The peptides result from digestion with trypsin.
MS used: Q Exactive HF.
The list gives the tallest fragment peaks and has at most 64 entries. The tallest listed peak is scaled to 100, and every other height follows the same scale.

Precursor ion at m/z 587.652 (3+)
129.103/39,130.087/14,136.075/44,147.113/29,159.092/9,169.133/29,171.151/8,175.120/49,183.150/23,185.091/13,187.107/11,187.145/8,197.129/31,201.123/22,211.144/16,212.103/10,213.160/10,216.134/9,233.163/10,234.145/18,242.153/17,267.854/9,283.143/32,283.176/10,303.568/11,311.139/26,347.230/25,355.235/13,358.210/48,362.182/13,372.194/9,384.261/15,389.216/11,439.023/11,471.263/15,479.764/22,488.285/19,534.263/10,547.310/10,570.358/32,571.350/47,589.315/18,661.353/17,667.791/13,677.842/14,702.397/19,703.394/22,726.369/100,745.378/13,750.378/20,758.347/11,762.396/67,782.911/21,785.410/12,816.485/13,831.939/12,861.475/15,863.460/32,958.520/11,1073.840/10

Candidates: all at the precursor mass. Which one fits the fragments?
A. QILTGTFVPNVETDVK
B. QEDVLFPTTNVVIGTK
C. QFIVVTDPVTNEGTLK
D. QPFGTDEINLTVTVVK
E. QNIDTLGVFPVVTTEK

Choice C, QFIVVTDPVTNEGTLK. Matched b and y ions by option: 3 for A, 1 for B, 9 for C, 1 for D and 2 for E.

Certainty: 99%
Peaks accounted for:
147.11 y1
547.31 y5
661.35 y6
762.40 y7
861.48 y8
958.52 y9
479.76 y9++
389.22 b3
488.29 b4
129.10 y1-H2O
130.09 y1-NH3
201.12 y4-NH3++
745.38 y7-NH3
372.19 b3-NH3
471.26 b4-NH3
785.41 b7-H2O